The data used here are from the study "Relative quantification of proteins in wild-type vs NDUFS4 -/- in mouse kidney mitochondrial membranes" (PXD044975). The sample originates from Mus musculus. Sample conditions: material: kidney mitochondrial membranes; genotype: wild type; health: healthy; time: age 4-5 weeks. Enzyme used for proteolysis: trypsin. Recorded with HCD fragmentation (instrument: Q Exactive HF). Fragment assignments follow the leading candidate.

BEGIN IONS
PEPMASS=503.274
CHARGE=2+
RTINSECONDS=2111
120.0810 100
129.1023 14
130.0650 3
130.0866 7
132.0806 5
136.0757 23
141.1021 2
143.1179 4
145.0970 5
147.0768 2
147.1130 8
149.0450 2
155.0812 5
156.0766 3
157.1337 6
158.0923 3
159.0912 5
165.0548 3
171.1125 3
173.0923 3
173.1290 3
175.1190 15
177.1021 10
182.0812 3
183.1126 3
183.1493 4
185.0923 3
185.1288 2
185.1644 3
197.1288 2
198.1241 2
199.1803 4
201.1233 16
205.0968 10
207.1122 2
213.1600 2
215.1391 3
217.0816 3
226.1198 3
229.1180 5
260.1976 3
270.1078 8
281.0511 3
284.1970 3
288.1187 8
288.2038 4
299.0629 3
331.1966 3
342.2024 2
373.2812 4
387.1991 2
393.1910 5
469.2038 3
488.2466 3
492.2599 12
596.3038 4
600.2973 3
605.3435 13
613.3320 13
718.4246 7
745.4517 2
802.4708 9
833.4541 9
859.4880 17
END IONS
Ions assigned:
175.1190,y1
393.1910,y3
492.2599,y4
605.3435,y5
718.4246,y6
833.4541,y7
173.0923,b2
288.1187,b3
158.0923,y1-NH3
155.0812,b2-H2O
270.1078,b3-H2O
145.0970,a2
342.2024,internal DLL
Suggested sequence: ATDLLVSMR
How sure: confident
Calculated monoisotopic mass: 1004.5325 Da
Share of listed intensity explained: 21%
Bond coverage: 6 of 8
Protein's organism: Mus musculus
Neutral mass: 1004.533 Da